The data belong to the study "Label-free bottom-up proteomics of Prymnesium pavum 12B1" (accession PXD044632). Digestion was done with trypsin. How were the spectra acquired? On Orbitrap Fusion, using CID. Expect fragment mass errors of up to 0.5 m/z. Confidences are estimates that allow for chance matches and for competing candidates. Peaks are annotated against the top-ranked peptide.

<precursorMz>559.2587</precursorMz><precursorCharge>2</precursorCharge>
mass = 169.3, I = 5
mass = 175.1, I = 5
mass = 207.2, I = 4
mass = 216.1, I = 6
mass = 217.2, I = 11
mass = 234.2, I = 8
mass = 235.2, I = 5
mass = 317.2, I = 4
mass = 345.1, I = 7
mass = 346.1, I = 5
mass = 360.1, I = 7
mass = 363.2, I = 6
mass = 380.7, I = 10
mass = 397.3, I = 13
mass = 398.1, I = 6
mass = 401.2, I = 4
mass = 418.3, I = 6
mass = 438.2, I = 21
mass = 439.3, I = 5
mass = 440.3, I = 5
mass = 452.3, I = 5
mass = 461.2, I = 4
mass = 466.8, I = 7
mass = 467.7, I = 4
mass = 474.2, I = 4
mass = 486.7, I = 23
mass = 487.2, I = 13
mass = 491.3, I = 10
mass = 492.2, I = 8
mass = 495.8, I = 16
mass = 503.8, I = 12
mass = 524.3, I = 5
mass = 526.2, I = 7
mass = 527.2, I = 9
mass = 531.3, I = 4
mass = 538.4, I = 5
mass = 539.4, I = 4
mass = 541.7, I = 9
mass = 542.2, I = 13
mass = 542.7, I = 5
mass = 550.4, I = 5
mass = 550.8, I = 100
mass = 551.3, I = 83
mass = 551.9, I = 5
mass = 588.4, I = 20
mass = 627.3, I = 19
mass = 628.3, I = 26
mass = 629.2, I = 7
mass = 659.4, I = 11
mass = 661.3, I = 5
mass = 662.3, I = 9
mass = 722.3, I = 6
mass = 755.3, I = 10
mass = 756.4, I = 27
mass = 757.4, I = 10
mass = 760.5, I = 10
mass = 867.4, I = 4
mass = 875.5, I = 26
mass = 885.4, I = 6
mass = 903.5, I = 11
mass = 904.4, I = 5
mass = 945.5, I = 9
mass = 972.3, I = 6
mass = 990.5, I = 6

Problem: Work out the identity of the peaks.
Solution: 234.2 = y2 +SK, 397.3 = y3 +Y, 526.2 = y4 +E, 627.3 = y5 +T, 755.3 = y6 +Q, 363.2 = b4, 491.3 = b5 +Q, 217.2 = y2-NH3, 885.4 = y7-NH3, 345.1 = b4-H2O, 474.2 = b5-NH3, 867.4 = b8-NH3

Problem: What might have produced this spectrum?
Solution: AGSFQTEYSK
Match confidence: 99%

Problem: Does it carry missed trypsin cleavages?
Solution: Missed cleavages: none.